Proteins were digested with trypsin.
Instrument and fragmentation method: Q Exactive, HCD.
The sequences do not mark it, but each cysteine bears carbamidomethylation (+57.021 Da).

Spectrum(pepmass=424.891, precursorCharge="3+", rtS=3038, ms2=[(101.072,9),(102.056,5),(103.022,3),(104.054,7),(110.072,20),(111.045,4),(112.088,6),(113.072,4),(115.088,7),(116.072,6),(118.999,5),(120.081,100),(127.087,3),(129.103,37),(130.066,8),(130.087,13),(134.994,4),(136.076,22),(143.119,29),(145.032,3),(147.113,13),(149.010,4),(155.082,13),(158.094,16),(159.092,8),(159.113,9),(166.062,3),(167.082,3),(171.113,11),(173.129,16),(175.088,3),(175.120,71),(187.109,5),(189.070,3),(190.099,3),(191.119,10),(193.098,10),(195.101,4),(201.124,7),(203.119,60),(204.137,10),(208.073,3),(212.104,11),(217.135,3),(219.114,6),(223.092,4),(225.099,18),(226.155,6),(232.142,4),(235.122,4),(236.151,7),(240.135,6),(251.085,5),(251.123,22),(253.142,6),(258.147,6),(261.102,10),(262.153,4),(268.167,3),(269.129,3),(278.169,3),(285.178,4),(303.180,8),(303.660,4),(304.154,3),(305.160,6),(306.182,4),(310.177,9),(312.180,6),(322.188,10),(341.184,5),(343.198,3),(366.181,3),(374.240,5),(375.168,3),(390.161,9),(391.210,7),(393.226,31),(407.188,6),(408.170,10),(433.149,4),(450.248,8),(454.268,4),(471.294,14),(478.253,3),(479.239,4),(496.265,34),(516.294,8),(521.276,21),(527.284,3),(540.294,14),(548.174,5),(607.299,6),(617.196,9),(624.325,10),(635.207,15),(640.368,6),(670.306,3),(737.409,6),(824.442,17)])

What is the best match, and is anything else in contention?
FMGISIQPHSR, probability 0.99

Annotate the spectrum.
120.081 immonium F, 175.120 y1, 496.265 y4, 251.123 a2, 110.072 immonium H, 824.442 y7, 158.094 y1-NH3, 624.325 y5, 101.072 immonium Q, 104.054 immonium M, 607.299 y5-NH3, 240.135 int. GIS-H2O, 112.088 immonium R-NH3, 737.409 y6, 258.147 int. GIS, 262.153 y2, 303.660 y5-H2O++, 479.239 y4-NH3, 304.154 y5-NH3++, 478.253 y4-H2O

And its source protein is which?
Murein hydrolase activator NlpD (KsCSTR_22310, Q1Q3B1, Kuenenia stuttgartiensis), residues 149 to 159; it is shared, with other genes numbering 1.

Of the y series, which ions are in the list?
y1, y2, y4, y5, y6 and y7.

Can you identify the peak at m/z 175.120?
It is y1 at m/z 175.120: the last residue (R), charge 1+.